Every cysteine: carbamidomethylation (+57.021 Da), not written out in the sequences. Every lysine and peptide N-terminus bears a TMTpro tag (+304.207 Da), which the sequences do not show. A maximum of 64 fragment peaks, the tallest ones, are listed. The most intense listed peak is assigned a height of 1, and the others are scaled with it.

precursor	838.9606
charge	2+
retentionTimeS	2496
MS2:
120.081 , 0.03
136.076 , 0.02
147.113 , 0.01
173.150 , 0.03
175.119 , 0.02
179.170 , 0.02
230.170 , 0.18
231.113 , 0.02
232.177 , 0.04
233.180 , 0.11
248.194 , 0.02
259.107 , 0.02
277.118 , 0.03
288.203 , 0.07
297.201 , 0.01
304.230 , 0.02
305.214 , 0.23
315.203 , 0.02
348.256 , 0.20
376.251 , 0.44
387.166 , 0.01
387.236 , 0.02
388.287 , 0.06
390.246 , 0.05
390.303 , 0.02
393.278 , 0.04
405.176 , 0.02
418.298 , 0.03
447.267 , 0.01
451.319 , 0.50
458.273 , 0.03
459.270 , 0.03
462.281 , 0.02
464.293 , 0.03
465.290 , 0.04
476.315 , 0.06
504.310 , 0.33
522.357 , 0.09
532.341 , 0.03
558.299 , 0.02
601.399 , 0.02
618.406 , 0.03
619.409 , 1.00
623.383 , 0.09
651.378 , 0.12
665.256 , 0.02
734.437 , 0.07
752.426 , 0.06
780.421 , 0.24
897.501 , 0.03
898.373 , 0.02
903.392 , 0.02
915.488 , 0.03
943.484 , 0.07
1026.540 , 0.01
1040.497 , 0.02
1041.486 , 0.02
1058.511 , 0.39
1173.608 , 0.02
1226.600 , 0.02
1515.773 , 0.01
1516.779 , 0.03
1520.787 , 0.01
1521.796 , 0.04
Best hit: AQFEYDPAK
Conf.: 0.99
Could also be: none close
Modifications: only the fixed ones
Theoretical neutral mass: 1675.9067 Da
Backbone bonds with an ion: 8 of 8
Matched peaks: 120.081 is immonium F, 136.076 is immonium Y, 259.107 is int. FE-H2O, 277.118 is int. FE, 305.214 is intact tag, 348.256 is a(1), 376.251 is b(1), 387.166 is int. QFE-H2O, 405.176 is int. QFE, 451.319 is y(1), 476.315 is a(2), 504.310 is b(2), 522.357 is y(2), 601.399 is y(3)-H2O, 619.409 is y(3), 623.383 is a(3), 651.378 is b(3), 734.437 is y(4), 752.426 is a(4), 780.421 is b(4), 897.501 is y(5), 915.488 is a(5), 943.484 is b(5), 1026.540 is y(6), 1040.497 is b(6)-H2O, 1041.486 is b(6)-NH3, 1058.511 is b(6), 1173.608 is y(7), 1226.600 is b(8)

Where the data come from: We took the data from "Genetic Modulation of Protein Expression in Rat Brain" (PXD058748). The sample is from Rattus norvegicus. Proteolytic enzyme: trypsin. Setup: Orbitrap Fusion, HCD.